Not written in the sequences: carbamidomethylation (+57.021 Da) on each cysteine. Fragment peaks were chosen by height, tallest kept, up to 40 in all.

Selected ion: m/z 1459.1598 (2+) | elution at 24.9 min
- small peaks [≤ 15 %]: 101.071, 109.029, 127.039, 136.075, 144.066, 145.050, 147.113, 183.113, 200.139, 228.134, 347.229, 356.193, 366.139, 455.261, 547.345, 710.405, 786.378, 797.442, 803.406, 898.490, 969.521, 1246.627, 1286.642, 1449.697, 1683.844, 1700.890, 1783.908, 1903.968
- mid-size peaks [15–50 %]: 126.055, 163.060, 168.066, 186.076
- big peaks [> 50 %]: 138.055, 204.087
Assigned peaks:
ion	m/z
y_1	147.113
y_3	347.229
y_5	547.345
y_6	710.405
y_7	797.442
y_8	898.490
y_9	969.521
y_11	1246.627
b_2	228.134
b_3	356.193
b_4	455.261
b_7	803.406
b_7-NH3	786.378
a_2	200.139
HexNAc fragment	138.055
HexNAc fragment	144.066
HexNAc-2H2O	168.066
HexNAc-H2O	186.076
HexNAc	204.087
HexHexNAc	366.139
Y0	1700.890
Y1	1903.968
immonium Q	101.071
immonium Y	136.075
Candidate sequences:
- NLQVYN(+1216.42)ATSYSLTVK (prob. 0.90)
PTMs: an N-glycan of composition HexNAc2Hex5 on N6; Calculated monoisotopic mass: 2916.3010 Da; Share of listed intensity explained: 84%; From protein: Collagen alpha-1(XII) chain (COL12A1, A0A3Q2HPX3); Position in protein: 1760-1774; Measured neutral mass: 2916.305 Da

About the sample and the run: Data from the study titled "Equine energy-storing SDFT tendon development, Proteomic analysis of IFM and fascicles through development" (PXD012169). The sample was obtained from Equus caballus. The protease used was trypsin. Note that the instrument was Q Exactive.